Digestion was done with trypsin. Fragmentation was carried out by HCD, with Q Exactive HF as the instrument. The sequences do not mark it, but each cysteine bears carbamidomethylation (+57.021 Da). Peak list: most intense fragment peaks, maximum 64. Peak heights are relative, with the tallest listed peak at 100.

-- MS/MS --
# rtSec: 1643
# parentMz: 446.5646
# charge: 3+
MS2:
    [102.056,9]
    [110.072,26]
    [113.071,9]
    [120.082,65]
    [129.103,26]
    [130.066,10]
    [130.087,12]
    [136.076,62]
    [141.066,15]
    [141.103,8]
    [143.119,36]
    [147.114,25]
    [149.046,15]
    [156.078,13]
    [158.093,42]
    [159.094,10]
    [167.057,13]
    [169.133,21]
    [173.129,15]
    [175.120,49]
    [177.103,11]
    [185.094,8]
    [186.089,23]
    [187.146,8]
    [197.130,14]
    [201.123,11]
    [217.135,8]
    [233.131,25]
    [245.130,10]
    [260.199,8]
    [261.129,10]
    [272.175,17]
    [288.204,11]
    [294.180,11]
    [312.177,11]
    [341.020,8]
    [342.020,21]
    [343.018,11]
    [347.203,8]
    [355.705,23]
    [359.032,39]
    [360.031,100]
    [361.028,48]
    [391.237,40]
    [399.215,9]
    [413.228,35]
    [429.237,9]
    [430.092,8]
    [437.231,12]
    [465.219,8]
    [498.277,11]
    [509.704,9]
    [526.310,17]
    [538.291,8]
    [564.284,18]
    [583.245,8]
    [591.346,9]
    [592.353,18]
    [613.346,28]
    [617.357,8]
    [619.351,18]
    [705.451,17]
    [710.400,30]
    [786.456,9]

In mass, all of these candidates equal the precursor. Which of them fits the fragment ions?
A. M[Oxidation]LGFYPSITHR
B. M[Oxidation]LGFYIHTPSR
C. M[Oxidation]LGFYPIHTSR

M[Oxidation]LGFYPSITHR, listed as A.

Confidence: 99%
Explained peaks: 110.072 Imm-H, 120.082 Imm-F, 136.076 Imm-Y, 158.093 y(1)-NH3, 159.094 y(1)-NH3 isotope, 175.120 y(1), 197.130 b(2)-CH4SO, 233.131 a(2), 261.129 b(2), 312.177 y(2), 355.705 y(6)^2+, 413.228 y(3), 437.231 y(7)^2+, 465.219 b(4), 526.310 y(4), 564.284 b(5)-CH4SO, 613.346 y(5), 710.400 y(6)